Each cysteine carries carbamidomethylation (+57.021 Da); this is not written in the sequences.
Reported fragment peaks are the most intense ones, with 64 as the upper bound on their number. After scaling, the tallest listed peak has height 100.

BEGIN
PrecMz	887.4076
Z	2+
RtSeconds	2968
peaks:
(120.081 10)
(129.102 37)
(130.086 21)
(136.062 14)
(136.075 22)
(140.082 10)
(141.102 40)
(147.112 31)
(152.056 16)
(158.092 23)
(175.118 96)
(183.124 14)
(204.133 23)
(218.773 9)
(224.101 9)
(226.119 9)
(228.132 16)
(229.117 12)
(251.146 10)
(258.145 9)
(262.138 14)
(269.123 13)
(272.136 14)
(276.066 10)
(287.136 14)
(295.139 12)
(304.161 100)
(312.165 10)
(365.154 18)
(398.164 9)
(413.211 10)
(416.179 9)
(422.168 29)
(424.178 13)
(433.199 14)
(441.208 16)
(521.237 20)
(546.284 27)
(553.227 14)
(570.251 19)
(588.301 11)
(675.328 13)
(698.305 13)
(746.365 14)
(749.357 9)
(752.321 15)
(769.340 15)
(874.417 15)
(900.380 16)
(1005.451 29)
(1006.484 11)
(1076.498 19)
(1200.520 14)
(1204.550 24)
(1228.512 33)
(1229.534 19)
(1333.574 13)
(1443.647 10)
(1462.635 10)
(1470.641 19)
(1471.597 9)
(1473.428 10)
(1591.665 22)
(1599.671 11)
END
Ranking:
- (+26)-REEEQAMQAEIEER (probable)
Mods: an acetaldehyde adduct on the N-terminus
Calculated monoisotopic mass: 1772.7999 Da
Precursor error: +0.4 ppm
Share of listed intensity explained: 58%
Cleavages seen: 13 of 13
Protein: DNA-binding protein (hns, B4EXS1)
Organism: Proteus mirabilis
Peaks accounted for: 175.118 -> y1, 304.161 -> y2, 433.199 -> y3, 546.284 -> y4, 675.328 -> y5, 746.365 -> y6, 874.417 -> y7, 1005.451 -> y8, 1076.498 -> y9, 1204.550 -> y10, 1333.574 -> y11, 1462.635 -> y12, 1591.665 -> y13, 183.124 -> b1, 312.165 -> b2, 441.208 -> b3, 570.251 -> b4, 698.305 -> b5, 769.340 -> b6, 900.380 -> b7, 1228.512 -> b10, 1470.641 -> b12, 1599.671 -> b13, 158.092 -> y1-NH3, 287.136 -> y2-NH3, 416.179 -> y3-NH3, 295.139 -> b2-NH3, 424.178 -> b3-NH3, 553.227 -> b4-NH3, 752.321 -> b6-NH3, 413.211 -> a3, 1200.520 -> a10

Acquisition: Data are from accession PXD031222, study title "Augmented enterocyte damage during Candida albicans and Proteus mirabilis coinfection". Species listed for the study: Candida albicans and Proteus mirabilis HI4320. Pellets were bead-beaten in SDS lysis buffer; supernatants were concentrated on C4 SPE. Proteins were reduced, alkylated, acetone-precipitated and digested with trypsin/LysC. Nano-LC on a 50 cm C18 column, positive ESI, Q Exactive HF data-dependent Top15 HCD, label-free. Conditions of this sample: strain: HI4320; medium: KBM cell culture medium; treatment: none (unconditioned medium); time: 5 h. Enzymatic digestion was performed using trypsin. Data were collected on Q Exactive HF.